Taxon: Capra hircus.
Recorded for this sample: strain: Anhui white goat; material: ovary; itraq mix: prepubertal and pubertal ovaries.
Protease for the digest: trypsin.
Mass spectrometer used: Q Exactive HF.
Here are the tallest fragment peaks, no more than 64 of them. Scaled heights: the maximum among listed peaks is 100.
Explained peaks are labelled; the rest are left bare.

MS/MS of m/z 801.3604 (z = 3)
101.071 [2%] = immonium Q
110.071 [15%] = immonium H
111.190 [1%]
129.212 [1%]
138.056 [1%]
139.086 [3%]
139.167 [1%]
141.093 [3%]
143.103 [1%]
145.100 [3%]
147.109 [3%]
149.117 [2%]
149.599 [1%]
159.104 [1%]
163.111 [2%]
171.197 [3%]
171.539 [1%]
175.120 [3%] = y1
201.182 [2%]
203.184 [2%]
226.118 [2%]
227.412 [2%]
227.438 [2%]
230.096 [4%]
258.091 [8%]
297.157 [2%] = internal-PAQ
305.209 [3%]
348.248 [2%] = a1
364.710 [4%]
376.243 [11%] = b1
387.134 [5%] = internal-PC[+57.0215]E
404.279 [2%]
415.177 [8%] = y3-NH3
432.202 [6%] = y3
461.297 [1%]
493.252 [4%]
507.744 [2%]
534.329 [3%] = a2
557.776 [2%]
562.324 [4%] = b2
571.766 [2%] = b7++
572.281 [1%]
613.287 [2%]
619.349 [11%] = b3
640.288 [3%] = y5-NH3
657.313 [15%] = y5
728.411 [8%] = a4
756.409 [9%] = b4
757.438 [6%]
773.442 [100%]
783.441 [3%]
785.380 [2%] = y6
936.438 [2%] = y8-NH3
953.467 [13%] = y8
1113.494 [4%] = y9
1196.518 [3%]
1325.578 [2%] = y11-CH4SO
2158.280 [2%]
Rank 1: [+304.2054]-AWGHPC[+57.0215]EM[+15.9949]C[+57.0215]PAQPQPC[+57.0215]R
Confidence: probable
Could also be: none
Elemental formula: C93[13C]7H152N31[15N]O29S4; Calculated monoisotopic mass: 2401.0491 Da; Bond coverage: 11 of 16; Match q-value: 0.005; Measured neutral mass: 2401.059 Da; Order not shown by the fragments: P5-E7, P10-A11, P13-Q14, P15-C16